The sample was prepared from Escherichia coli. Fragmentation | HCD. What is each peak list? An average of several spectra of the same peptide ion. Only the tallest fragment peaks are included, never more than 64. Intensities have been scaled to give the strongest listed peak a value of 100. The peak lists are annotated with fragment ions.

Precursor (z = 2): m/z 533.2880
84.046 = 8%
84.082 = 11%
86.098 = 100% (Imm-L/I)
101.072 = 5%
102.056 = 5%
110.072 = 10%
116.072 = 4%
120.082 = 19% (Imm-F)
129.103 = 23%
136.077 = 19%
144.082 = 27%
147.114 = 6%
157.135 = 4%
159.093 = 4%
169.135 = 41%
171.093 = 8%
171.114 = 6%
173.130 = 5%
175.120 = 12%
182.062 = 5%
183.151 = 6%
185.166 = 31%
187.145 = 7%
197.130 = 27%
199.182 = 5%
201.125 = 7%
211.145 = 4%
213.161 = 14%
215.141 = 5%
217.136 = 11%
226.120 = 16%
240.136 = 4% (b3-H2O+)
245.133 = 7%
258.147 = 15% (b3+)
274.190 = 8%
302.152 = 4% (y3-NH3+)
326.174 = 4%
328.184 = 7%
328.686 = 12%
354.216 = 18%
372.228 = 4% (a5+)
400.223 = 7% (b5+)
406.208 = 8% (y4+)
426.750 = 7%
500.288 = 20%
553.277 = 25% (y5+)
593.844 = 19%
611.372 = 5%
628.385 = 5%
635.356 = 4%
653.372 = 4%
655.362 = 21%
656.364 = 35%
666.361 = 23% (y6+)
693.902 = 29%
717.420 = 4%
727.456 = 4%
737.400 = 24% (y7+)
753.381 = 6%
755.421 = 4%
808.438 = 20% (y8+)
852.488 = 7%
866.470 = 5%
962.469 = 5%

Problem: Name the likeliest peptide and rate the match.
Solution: SGLAALFSSRG
Certainty: 0.99
Other contenders: n/a